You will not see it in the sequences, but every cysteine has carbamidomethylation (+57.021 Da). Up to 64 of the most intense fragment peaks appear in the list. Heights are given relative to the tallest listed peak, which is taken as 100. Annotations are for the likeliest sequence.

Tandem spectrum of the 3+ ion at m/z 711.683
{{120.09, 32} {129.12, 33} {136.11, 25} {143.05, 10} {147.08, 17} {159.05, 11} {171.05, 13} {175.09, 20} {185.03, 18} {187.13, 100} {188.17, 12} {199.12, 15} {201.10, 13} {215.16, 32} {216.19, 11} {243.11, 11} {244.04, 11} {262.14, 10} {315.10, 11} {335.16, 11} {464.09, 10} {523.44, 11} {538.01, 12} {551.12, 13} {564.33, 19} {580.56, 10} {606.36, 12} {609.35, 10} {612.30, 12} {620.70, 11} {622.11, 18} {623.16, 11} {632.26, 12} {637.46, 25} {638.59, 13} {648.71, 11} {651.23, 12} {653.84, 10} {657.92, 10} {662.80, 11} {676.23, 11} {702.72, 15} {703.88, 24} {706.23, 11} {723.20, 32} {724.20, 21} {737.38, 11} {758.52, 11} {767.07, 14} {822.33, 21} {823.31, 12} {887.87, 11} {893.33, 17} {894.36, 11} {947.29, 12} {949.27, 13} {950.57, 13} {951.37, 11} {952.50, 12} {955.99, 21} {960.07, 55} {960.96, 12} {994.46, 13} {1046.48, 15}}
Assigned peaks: {"y1-H2O": 129.12, "y1": 147.08, "a2": 187.13, "b2": 215.16, "a3": 244.04, "y3": 335.16, "y4": 464.09, "y5": 551.12, "b12++": 564.33, "b13++": 620.70, "y6": 622.11, "y7": 723.20, "y15++": 758.52, "y8": 822.33, "y8 isotope": 823.31, "y18++": 887.87, "y9": 893.33, "y9 isotope": 894.36, "y20++": 960.07}
Hits:
1. TLGSGSDHSGIDLAVTASESTK (99%)
Modifications: none; Intensity explained: 42%; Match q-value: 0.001; Source protein: Transcription factor Ken (ken, O77459); Protein's organism: Drosophila melanogaster; Measured neutral mass: 2132.027 Da

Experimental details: Species in the dataset: Drosophila melanogaster and Homo sapiens. The peptides result from digestion with trypsin. Instrument: Orbitrap Fusion. The fragment scans are low resolution (about ±0.5 m/z).